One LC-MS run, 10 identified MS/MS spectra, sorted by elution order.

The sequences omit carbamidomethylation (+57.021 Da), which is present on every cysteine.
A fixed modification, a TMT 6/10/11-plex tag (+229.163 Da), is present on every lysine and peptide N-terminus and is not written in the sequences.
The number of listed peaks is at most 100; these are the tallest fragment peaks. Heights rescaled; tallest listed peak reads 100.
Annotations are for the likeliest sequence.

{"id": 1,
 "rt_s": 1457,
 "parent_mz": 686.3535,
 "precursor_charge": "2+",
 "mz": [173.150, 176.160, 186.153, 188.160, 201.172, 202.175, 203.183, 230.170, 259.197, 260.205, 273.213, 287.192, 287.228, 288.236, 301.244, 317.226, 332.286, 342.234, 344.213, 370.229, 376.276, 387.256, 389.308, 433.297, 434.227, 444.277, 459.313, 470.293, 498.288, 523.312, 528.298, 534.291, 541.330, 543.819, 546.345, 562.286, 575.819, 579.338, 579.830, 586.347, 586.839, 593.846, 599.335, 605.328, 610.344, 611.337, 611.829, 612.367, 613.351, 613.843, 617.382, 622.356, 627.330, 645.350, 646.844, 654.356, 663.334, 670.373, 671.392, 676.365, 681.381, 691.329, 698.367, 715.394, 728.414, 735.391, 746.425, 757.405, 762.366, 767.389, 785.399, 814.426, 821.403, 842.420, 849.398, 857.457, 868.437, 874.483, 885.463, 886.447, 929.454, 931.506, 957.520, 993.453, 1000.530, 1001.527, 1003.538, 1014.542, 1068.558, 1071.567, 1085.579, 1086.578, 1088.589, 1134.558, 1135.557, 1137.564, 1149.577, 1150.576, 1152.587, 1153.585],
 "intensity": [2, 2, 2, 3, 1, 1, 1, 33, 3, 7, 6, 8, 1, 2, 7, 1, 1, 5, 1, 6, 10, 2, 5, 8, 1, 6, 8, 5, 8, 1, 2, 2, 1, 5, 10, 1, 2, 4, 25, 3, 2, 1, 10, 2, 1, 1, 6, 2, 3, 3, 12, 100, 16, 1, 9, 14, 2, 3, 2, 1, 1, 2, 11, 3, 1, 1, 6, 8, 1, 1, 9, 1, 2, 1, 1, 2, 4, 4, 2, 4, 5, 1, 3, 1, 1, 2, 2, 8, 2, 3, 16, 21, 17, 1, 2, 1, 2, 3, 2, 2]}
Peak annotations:
230.170 tag ion
259.197 a1
287.192 b1
370.229 b2-CH4SO
376.276 y1
434.227 b2
459.313 y2-CH4SO
498.288 b3-CH4SO
523.312 y2
534.291 a3
546.345 y3-CH4SO
562.286 b3
610.344 y3
617.382 y4-CH4SO
627.330 b4-CH4SO
654.356 p-CH4SO 2+
663.334 a4
681.381 y4
691.329 b4
698.367 b5-CH4SO
746.425 y5-CH4SO
762.366 b5
785.399 b6-CH4SO
821.403 a6
849.398 b6
874.483 y6-CH4SO
Top candidate: GM(ox)QEASM(ox)K
How sure: good
Explained intensity: 31%
Order not fixed by the main ion series: none

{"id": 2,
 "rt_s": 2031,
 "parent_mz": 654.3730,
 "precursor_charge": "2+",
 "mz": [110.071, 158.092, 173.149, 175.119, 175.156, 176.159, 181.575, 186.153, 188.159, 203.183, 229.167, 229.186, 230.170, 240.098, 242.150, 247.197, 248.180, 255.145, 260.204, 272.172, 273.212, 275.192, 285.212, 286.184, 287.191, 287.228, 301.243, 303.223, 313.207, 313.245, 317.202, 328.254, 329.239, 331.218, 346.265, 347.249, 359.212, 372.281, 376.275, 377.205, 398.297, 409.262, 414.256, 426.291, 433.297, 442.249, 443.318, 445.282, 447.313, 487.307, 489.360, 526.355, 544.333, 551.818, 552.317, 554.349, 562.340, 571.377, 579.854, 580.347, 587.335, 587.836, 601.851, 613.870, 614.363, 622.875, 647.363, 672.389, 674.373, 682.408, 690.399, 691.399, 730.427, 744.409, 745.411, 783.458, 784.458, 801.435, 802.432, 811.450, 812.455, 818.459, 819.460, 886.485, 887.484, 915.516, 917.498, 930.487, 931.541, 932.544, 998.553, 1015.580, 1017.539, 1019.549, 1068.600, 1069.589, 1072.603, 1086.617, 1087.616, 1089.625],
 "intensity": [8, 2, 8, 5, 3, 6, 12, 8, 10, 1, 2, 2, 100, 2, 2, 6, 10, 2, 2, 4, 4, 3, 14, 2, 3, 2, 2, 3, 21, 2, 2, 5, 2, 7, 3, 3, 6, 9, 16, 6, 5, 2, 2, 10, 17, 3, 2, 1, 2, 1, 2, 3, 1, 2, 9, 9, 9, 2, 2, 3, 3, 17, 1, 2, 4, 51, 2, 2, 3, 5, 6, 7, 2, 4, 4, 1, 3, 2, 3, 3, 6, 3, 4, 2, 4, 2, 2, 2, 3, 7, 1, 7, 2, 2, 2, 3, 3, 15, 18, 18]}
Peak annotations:
230.170 tag ion
376.275 y1
377.205 b1
426.291 b2-CH4SO
433.297 y2
544.333 y3-H2O
554.349 b3-CH4SO
562.340 y3
672.389 y4-H2O
682.408 b4-CH4SO
690.399 y4
801.435 y5-NH3
811.450 b5-CH4SO
818.459 y5
931.541 y6
Top candidate: M(ox)LQQEGK
How sure: good
Explained intensity: 31%
Protein: Pyrroline-5-carboxylate reductase 3 (Pycr3, Q9DCC4)
Order not fixed by the main ion series: none

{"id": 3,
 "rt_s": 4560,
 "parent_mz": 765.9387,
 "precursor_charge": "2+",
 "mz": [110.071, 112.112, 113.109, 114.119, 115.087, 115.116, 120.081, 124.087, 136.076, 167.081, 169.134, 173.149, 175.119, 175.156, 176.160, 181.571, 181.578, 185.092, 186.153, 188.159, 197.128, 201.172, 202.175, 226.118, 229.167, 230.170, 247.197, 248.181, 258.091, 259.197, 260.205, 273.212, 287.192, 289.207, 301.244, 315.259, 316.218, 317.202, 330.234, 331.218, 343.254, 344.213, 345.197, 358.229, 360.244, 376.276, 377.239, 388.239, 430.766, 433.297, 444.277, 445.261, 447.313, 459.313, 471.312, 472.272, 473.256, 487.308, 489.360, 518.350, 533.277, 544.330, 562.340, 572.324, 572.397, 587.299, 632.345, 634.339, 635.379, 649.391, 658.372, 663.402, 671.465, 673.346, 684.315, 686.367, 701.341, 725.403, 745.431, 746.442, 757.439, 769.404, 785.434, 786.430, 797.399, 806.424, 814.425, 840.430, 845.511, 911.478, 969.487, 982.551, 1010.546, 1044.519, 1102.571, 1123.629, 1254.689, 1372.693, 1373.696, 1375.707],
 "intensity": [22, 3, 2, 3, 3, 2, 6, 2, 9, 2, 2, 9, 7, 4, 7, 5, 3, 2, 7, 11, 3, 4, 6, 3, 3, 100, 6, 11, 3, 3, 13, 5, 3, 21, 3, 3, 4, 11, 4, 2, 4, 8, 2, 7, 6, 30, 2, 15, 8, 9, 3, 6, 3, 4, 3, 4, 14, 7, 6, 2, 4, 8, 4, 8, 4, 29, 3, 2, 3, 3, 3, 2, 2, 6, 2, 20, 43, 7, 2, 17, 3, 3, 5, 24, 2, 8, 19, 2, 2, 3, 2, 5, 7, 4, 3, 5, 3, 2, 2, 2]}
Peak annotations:
230.170 tag ion
316.218 a1
344.213 b1
376.276 y1
445.261 a2
473.256 b2
489.360 y2
544.330 a3
572.324 b3
649.391 y3
658.372 a4
686.367 b4
746.442 y4
757.439 a5
785.434 b5
845.511 y5
Top candidate: NEVNVPCLK
How sure: firm
Explained intensity: 32%
Protein: FRY like transcription coactivator (Fryl, F8VQ05)
Order not fixed by the main ion series: none

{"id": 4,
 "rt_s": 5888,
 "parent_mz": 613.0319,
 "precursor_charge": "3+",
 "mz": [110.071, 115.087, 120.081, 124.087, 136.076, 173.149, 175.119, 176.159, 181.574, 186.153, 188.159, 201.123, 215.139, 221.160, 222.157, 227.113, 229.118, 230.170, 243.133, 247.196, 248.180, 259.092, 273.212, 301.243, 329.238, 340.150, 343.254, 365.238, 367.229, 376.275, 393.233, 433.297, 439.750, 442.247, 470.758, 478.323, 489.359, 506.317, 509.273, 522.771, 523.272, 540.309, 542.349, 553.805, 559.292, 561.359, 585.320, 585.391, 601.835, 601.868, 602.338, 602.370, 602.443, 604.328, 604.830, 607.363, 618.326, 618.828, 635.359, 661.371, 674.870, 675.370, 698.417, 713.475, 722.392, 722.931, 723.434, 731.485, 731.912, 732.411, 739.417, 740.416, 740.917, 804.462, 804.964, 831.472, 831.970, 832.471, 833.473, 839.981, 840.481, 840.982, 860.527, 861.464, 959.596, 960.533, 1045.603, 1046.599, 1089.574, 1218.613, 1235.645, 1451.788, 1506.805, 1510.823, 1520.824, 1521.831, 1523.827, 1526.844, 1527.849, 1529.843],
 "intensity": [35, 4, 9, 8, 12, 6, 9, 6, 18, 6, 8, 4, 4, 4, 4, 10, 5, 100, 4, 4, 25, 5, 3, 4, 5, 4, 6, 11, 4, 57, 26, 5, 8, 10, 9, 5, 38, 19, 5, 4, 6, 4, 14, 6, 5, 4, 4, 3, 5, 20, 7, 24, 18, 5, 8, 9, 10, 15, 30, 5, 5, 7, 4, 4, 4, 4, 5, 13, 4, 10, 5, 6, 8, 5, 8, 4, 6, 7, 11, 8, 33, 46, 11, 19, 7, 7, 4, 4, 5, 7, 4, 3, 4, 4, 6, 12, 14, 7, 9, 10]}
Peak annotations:
136.076 imm(Y)
230.170 tag ion
365.238 a1
376.275 y1
393.233 b1
439.750 b5 2+
478.323 a2
489.359 y2
506.317 b2
553.805 b7 2+
601.868 y8 2+
602.370 y8 2+ isotope
602.443 y3
618.326 b8 2+
618.828 b8 2+ isotope
635.359 b3
674.870 b9 2+
675.370 b9 2+ isotope
713.475 y4-H2O
722.392 b4
722.931 y10 2+
723.434 y10 2+ isotope
731.485 y4
860.527 y5
861.464 b5-NH3
959.596 y6
960.533 b6-NH3
1089.574 b7-NH3
1218.613 b8-NH3
1235.645 b8
Top candidate: YLESRVEEIIK
How sure: firm
Explained intensity: 47%
Protein: Protein phosphatase 1A (Ppm1a, P49443)
Order not fixed by the main ion series: none

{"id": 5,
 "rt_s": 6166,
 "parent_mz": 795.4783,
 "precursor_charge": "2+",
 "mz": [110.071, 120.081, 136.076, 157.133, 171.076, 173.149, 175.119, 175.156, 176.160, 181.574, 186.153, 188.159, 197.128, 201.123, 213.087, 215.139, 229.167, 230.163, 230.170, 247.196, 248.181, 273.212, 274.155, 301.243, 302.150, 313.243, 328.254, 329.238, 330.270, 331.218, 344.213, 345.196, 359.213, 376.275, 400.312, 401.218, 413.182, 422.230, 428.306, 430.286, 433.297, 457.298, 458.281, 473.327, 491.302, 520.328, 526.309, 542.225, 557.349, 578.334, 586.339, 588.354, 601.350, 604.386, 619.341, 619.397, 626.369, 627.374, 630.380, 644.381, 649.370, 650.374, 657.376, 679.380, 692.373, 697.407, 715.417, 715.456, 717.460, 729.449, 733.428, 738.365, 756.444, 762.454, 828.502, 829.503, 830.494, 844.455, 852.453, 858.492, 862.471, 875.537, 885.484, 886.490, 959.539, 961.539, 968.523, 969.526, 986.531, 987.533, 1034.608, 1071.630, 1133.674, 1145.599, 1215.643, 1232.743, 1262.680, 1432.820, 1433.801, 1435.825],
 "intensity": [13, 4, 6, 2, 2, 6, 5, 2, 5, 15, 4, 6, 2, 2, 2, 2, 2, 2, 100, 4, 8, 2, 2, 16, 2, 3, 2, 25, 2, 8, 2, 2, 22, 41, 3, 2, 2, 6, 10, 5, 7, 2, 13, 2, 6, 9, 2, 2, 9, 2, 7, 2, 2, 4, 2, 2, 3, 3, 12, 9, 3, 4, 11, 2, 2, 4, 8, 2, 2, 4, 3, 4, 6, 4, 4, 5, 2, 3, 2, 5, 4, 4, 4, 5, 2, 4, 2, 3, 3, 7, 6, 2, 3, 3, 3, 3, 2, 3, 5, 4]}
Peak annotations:
230.170 tag ion
331.218 a1
359.213 b1
376.275 y1
430.286 a2
433.297 y2
458.281 b2
520.328 y3
557.349 b3
626.369 b4-H2O
644.381 b4
649.370 y4
697.407 b5-H2O
715.417 b5
762.454 y5
828.502 b6
875.537 y6
Top candidate: EVVSAIIESGK
How sure: firm
Explained intensity: 42%
Protein: LanC-like protein 2 (Lancl2, Q9JJK2)
Order not fixed by the main ion series: none

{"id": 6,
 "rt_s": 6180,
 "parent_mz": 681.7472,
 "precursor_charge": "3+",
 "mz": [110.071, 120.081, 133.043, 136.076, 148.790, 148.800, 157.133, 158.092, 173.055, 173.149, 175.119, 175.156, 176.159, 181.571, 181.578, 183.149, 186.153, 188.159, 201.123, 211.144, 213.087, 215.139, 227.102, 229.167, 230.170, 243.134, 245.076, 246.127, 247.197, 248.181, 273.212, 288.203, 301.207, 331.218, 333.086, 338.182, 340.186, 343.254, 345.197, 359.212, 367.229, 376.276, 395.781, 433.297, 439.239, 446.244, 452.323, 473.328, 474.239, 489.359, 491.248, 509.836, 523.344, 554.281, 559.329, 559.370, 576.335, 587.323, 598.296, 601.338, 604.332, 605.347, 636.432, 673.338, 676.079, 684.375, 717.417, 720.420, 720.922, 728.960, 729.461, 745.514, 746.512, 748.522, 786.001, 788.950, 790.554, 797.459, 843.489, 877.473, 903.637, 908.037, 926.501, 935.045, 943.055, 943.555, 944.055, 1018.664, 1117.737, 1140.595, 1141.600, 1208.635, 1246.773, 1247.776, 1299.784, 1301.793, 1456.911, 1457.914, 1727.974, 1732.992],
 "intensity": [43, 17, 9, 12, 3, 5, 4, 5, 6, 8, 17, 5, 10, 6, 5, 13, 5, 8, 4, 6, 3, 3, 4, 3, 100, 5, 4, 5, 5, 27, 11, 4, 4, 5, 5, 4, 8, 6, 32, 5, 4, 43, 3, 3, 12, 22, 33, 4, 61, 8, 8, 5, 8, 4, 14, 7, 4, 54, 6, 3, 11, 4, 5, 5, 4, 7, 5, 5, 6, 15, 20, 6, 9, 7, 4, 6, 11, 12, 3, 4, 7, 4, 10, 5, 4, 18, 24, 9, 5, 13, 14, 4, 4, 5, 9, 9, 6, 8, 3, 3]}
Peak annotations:
230.170 tag ion
340.186 ELP internal
345.197 b1
376.276 y1
395.781 y3 2+
446.244 a2
452.323 y4 2+
474.239 b2
509.836 y5 2+
554.281 PIEVD internal
559.329 a3
559.370 y6 2+
587.323 b3
676.079 p-NH3 3+
684.375 b4
728.960 y9 2+
729.461 y9 2+ isotope
790.554 y3
797.459 b5
903.637 y4
926.501 b6
1018.664 y5
1117.737 y6
1140.595 b8
1141.600 b8 isotope
1246.773 y7
1247.776 y7 isotope
1456.911 y9
1457.914 y9 isotope
Top candidate: DELPIEVDLGKK
How sure: firm
Explained intensity: 51%
Protein: E3 ubiquitin-protein ligase RMND5A (Rmnd5a, Q80YQ8)
Order not fixed by the main ion series: G10-K11

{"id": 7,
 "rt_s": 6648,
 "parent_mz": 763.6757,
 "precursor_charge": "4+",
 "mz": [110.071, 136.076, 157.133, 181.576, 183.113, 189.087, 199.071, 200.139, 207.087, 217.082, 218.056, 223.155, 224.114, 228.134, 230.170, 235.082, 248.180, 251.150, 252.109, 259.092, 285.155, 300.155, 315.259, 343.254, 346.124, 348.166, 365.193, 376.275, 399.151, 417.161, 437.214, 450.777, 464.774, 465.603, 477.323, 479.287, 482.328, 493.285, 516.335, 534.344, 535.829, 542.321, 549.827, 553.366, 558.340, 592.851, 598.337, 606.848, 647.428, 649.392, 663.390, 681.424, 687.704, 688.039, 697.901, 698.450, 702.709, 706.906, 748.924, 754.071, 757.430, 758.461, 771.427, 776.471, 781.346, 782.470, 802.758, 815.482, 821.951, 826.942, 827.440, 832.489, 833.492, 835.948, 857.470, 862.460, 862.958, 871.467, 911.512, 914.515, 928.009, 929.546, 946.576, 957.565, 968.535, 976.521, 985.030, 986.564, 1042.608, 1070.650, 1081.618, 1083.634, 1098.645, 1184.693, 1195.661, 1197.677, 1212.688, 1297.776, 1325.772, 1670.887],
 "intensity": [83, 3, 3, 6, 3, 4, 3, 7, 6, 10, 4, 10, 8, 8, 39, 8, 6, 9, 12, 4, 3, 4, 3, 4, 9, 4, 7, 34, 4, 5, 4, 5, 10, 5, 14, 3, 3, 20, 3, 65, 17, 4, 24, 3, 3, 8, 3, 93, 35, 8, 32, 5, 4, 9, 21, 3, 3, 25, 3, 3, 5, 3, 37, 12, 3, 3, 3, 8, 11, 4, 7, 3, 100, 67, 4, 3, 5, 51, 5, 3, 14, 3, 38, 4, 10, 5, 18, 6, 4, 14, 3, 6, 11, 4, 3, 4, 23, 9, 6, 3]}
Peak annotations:
110.071 imm(H)
189.087 SE-CO internal
199.071 SE-H2O internal
200.139 IN-CO internal
217.082 SE internal
223.155 HL-CO internal
224.114 NH-CO internal
228.134 IN internal
230.170 tag ion
251.150 HL internal
252.109 NH internal
259.092 EE internal
285.155 GIN internal
300.155 EGI internal
315.259 a1
343.254 b1
346.124 SEE internal
365.193 LNH internal
376.275 y1
417.161 SEEA internal
437.214 HLGE internal
464.774 b6 2+
477.323 y2
482.328 b2-NH3
493.285 b7 2+
516.335 y3-H2O
534.344 y3
542.321 y8 2+
549.827 b8 2+
553.366 b3-NH3
598.337 b9-NH3 2+
606.848 b9 2+
647.428 y4
663.390 b10 2+
681.424 b4-NH3
697.901 b11-H2O 2+
698.450 b4
702.709 b17 3+
706.906 b11 2+
758.461 y5-H2O
771.427 b12 2+
776.471 y5
782.470 b5-NH3
815.482 y6-H2O
826.942 b13-H2O 2+
827.440 b13-NH3 2+
833.492 y6
835.948 b13 2+
862.460 b14-H2O 2+
862.958 b14-NH3 2+
871.467 b14 2+
911.512 b6-NH3
928.009 b15 2+
929.546 y7-NH3
946.576 y7
968.535 b7-NH3
976.521 b16-NH3 2+
985.030 b16 2+
1070.650 a8
1081.618 b8-NH3
1083.634 y8
1098.645 b8
1184.693 a9
1195.661 b9-NH3
1197.677 y9
1212.688 b9
1297.776 a10
1325.772 b10
1670.887 b13
Top candidate: IRAQTEGINISEEALNHLGEIGTK
How sure: firm
Explained intensity: 87%
Protein: RuvB-like 1 (Ruvbl1, P60122)
Order not fixed by the main ion series: R2-Q4, T5-E6

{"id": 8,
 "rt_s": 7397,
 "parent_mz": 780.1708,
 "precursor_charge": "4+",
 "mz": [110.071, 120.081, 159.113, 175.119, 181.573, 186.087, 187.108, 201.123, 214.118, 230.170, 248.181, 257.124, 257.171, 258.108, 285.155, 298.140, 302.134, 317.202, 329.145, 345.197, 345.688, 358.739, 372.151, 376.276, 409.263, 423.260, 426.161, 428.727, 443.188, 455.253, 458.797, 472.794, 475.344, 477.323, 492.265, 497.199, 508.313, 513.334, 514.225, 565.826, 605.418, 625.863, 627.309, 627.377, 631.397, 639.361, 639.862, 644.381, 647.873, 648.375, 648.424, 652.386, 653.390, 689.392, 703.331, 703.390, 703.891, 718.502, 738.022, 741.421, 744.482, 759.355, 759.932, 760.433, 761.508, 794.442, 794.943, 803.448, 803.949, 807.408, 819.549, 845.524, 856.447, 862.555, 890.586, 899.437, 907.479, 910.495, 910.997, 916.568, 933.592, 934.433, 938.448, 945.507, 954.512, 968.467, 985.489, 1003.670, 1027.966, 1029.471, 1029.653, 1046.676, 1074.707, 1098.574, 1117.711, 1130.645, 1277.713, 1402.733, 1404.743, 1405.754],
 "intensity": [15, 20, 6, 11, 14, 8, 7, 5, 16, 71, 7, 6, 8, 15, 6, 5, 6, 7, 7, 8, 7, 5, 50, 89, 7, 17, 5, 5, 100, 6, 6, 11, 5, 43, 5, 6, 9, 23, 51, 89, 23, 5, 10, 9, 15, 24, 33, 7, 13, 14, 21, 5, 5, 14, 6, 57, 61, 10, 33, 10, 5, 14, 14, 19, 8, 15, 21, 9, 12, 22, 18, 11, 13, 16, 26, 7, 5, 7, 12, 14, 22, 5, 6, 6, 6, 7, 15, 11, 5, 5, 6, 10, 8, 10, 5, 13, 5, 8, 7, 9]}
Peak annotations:
110.071 imm(H)
120.081 imm(F)
230.170 tag ion
257.171 y2 2+
302.134 SVD internal
358.739 b2 2+
376.276 y1
423.260 b3 2+
428.727 y5 2+
472.794 b4 2+
508.313 b5 2+
513.334 y2
565.826 b6 2+
627.377 y3
639.361 b7 2+
639.862 b7 2+ isotope
703.390 b8 2+
703.891 b8 2+ isotope
741.421 y4
759.932 b9 2+
760.433 b9 2+ isotope
794.442 b10-H2O 2+
794.943 b10-H2O 2+ isotope
803.448 b10 2+
803.949 b10 2+ isotope
856.447 y5
910.495 b12 2+
910.997 b12 2+ isotope
968.467 y6-NH3
985.489 y6
1098.574 y7
1130.645 b6
1277.713 b7
Top candidate: KEEVADFQLSVDSLLEDNNHK
How sure: firm
Explained intensity: 46%
Protein: Probable arginine--tRNA ligase, mitochondrial (Rars2, Q3U186)
Order not fixed by the main ion series: K1-E2, V11-D12, S13-L14

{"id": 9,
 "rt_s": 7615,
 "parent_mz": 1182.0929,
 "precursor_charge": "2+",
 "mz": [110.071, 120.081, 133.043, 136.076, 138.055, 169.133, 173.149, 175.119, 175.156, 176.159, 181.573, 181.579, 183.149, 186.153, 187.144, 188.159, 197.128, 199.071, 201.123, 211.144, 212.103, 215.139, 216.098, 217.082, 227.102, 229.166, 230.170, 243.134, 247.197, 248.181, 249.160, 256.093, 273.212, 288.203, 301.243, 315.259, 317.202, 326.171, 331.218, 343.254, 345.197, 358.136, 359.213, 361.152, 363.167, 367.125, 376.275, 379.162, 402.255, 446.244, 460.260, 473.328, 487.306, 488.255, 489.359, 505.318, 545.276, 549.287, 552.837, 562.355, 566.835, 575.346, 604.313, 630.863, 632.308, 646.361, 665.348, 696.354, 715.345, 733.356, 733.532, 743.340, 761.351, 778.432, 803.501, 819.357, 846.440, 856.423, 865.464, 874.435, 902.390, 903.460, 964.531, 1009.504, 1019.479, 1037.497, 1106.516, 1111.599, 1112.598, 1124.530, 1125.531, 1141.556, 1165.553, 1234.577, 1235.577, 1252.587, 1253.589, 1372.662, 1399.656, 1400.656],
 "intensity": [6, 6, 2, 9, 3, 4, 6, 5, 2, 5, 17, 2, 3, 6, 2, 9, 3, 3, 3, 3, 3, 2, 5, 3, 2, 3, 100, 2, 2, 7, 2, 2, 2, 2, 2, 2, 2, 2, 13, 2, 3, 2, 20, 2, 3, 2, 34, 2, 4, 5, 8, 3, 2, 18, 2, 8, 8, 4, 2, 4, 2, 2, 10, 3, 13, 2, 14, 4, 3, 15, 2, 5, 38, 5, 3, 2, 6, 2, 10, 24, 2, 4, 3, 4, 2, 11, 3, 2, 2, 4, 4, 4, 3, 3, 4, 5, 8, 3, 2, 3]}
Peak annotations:
120.081 imm(F)
133.043 imm(C(cam))
136.076 imm(Y)
199.071 SE-H2O internal
201.123 SL internal
215.139 EL-CO internal
216.098 SQ internal
217.082 SE internal
230.170 tag ion
243.134 EL internal
331.218 a1
359.213 b1
361.152 SLC internal
363.167 SQF internal
376.275 y1
379.162 YSQ internal
460.260 a2
487.306 y2-H2O
488.255 b2
505.318 y2
545.276 b3
604.313 a4
632.308 b4
665.348 y3
733.356 a5
743.340 b5-H2O
761.351 b5
778.432 y4
846.440 a6
856.423 b6-H2O
865.464 y5
874.435 b6
964.531 y6
1009.504 a7
1019.479 b7-H2O
1037.497 b7
1106.516 b8-H2O
1111.599 y7
1112.598 y7 isotope
1124.530 b8
1125.531 b8 isotope
1234.577 b9-H2O
1235.577 b9-H2O isotope
1252.587 b9
1399.656 b10
1400.656 b10 isotope
Top candidate: EEGSELYSQFVSLCEK
How sure: firm
Explained intensity: 70%
Protein: D-aminoacyl-tRNA deacylase 2 (Dtd2, Q8BHA3)
Order not fixed by the main ion series: none

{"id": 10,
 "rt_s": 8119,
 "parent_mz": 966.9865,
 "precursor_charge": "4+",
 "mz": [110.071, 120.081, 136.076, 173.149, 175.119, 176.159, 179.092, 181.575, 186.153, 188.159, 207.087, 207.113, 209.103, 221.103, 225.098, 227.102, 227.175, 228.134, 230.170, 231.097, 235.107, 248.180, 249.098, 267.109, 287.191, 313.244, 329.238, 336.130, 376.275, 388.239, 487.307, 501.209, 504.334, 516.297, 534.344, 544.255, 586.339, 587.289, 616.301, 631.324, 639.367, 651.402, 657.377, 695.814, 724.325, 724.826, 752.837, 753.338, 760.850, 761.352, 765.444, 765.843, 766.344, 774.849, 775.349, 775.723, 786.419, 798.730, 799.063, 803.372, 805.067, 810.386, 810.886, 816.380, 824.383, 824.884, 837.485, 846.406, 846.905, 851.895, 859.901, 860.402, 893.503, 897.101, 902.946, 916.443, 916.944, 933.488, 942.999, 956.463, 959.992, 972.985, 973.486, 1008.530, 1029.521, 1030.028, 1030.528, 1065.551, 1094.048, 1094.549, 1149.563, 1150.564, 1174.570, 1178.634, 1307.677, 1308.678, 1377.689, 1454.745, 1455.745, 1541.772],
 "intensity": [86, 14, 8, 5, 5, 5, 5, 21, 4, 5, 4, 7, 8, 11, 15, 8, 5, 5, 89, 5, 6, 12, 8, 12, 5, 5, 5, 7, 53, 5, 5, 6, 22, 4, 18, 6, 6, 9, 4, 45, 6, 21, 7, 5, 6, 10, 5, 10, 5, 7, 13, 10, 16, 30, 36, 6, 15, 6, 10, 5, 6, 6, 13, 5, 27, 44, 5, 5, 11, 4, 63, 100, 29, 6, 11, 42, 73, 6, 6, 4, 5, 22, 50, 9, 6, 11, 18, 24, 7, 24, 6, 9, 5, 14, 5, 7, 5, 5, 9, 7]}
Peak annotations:
110.071 imm(H)
120.081 imm(F)
207.087 HS-H2O internal
207.113 SF-CO internal
225.098 HS internal
227.175 LL internal
230.170 tag ion
235.107 SF internal
249.098 EH-H2O internal
267.109 EH internal
287.191 b1
376.275 y1
388.239 b2
487.307 y2-NH3
501.209 EHSF internal
504.334 y2
516.297 b4
587.289 b10 2+
631.324 b5
651.402 y3
695.814 b12 2+
724.325 b13 2+
765.444 y4
765.843 b14-H2O 2+
766.344 b14-H2O 2+ isotope
774.849 b14 2+
775.349 b14 2+ isotope
824.383 b15 2+
824.884 b15 2+ isotope
859.901 b16 2+
860.402 b16 2+ isotope
893.503 y6
916.443 b17 2+
916.944 b17 2+ isotope
956.463 b8-NH3
972.985 b18 2+
973.486 b8
1008.530 y7
1029.521 b19 2+
1030.028 b19 2+ isotope
1030.528 b19 2+ 2nd isotope
1065.551 y8
1094.048 b20 2+
1178.634 y9
1307.677 y10
1308.678 y10 isotope
1454.745 y11
1455.745 y11 isotope
1541.772 y12
Top candidate: GTGADGREAEGCGTVALLLEHSFELGDGANFQK
How sure: firm
Explained intensity: 74%
Protein: ER membrane protein complex subunit 10 (Emc10, Q3TAS6)
Order not fixed by the main ion series: G3-A4, G6-E8, A9-E10, G11-C12, G28-A29

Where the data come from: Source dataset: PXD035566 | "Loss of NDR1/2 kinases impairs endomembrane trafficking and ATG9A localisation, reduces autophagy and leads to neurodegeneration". The specimen is from Mus musculus. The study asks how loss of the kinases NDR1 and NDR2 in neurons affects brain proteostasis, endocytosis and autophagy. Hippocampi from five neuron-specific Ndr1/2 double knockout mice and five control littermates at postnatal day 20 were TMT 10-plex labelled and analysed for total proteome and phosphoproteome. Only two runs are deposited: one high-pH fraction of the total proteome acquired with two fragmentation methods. Recorded for this sample: strain: C57BL/6J background; material: hippocampus; time: postnatal day 20; extract: total proteome (phospho-enrichment flow-through), high-pH reversed-phase fraction; tmt mix: 5 control and 5 Ndr1/2 double knockout hippocampi; fraction: high-pH fraction 4. The protease here was trypsin. Fragmentation was carried out by HCD, with Orbitrap Eclipse as the instrument.